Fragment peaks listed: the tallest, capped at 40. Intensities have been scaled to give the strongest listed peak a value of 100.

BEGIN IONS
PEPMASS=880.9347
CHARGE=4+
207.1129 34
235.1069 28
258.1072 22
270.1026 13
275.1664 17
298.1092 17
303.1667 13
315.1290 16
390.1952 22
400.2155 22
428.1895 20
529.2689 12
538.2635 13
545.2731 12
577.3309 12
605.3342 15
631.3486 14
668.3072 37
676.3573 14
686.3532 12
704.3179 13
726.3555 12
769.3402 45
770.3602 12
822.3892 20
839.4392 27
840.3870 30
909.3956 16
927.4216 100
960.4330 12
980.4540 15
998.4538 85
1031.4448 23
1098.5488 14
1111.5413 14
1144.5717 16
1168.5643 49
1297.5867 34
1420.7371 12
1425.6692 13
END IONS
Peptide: AYLTNLYLSADSDKVQEAIQEGIASATMFDGAK (high, 90%)
Modifications: none | Theoretical neutral mass: 3519.7079 Da | Explained intensity: 70% | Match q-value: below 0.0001 | Neutral mass: 3519.710 Da | Order taken from the database: A1-Y2, L3-L6, L8-I19, M28-F29, G31-K33
Peak assignments: a2 = 207.11, b2 = 235.11, internal-QE = 258.11, y3 = 275.17, internal-QEG = 315.13, y4 = 390.20, b5-H2O = 545.27, y6 = 668.31, b6 = 676.36, y7 = 769.34, b7-NH3 = 822.39, b7 = 839.44, y8 = 840.39, y9-H2O = 909.40, y9 = 927.42, y10-H2O = 980.45, y10 = 998.45, y11 = 1111.54, y12 = 1168.56, y13 = 1297.59, y14 = 1425.67

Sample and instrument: The sample originates from Sus scrofa domesticus. Protein cleavage by trypsin. What were the spectra measured on? TripleTOF 5600.